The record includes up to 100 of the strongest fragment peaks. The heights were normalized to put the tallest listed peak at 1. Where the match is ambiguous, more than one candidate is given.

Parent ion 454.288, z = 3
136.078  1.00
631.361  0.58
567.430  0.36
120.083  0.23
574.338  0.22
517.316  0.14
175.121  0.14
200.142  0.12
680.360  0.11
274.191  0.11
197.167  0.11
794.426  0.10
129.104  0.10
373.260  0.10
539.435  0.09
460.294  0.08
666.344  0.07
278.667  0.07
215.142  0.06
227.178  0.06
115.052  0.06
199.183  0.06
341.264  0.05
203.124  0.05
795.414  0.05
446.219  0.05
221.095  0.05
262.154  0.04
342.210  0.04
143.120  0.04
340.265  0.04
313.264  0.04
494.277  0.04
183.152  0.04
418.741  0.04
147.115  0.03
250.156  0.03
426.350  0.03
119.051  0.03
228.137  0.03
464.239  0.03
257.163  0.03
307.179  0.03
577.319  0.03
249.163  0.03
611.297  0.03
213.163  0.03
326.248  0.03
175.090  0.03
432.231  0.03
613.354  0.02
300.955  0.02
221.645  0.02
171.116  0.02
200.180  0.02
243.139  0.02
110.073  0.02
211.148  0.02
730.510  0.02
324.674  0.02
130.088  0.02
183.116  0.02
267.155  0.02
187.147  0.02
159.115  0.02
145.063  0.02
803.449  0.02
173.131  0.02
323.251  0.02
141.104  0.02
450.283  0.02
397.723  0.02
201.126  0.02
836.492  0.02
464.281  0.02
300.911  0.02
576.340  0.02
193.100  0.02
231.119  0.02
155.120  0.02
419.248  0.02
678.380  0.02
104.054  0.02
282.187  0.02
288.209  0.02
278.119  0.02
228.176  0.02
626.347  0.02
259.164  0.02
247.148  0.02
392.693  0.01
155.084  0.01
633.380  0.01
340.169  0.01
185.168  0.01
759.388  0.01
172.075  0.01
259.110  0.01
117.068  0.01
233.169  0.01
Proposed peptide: KVLLLYGGGSVVR 95%
Modified residues: none
Elemental formula: C63H109N17O16
Theoretical neutral mass: 1359.8238 Da
Explained intensity: 63%
Cleavages seen: 9 of 12
Stretches of unproven order: K1-V2
Fragment ions: y1 = 175.121; y2 = 274.191; y3 = 373.260; y4 = 460.294; y5 = 517.316; y5++ = 259.164; y6 = 574.338; y7 = 631.361; y8 = 794.426; b2 = 228.176; b5 = 567.430; y2-NH3 = 257.163; y4-H2O++ = 221.645; y5-H2O++ = 250.156; y6-H2O++ = 278.667; y7-H2O = 613.354; y7-H2O++ = 307.179; b2-NH3 = 211.148; b3-H2O = 323.251; a2 = 200.180; a3 = 313.264; a5 = 539.435; internal-GG = 115.052; internal-GS-CO = 117.068; internal-GS = 145.063; internal-GGG = 172.075; internal-VL-CO = 185.168; internal-YG-CO = 193.100; internal-LL-CO = 199.183; internal-VL = 213.163; internal-YG = 221.095; internal-LL = 227.178; internal-YGG = 278.119; internal-VLL = 326.248; internal-LLL = 340.265; immonium Y = 136.078

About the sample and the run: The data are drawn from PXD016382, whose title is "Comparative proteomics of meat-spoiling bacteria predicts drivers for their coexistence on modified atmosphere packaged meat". The sample: material: bacterial cells; medium: meat simulation medium; time: exponential growth phase. Protein cleavage by trypsin. Data were collected with HCD fragmentation on Q Exactive HF-X.